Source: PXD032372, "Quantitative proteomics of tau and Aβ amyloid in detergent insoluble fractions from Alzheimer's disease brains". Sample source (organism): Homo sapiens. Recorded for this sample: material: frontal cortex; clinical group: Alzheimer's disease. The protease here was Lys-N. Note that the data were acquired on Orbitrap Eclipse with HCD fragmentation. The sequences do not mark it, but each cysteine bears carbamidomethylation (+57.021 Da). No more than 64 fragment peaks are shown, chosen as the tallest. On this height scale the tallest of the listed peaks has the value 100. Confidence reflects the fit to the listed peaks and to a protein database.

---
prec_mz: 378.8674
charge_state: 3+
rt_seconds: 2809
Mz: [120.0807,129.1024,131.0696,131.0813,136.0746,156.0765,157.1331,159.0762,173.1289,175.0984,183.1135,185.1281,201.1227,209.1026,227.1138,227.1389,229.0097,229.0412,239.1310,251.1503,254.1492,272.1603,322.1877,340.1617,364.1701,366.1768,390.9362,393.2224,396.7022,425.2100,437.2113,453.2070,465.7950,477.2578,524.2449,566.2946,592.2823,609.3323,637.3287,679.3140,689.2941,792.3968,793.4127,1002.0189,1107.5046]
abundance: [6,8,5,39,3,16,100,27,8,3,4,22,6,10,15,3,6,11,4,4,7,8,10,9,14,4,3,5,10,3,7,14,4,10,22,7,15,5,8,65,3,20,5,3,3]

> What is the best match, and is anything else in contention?
ALSALSDLHAH
Match confidence: 99%

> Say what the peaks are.
y1+ (156.0765) | y2+ (227.1138) | y3+ (364.1701) | y4+ (477.2578) | y4++ (239.1310) | y5+ (592.2823) | y6+ (679.3140) | y6++ (340.1617) | y7+ (792.3968) | y7++ (396.7022) | b2+ (185.1281) | b3+ (272.1603) | y2-H2O+ (209.1026) | b3-H2O+ (254.1492) | a2+ (157.1331) | internal SA-CO (131.0813) | internal SA (159.0762) | internal LS-CO (173.1289) | internal LS-H2O (183.1135) | internal LS (201.1227) | internal LH (251.1503) | internal LHA (322.1877) | internal DLH (366.1768) | internal DLHA (437.2113) | internal SDLH (453.2070)

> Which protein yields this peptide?
Hemoglobin subunit alpha (HBA1, P69905), residues 80 to 90.

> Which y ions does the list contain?
y1, y2, y3, y4, y5, y6 and y7.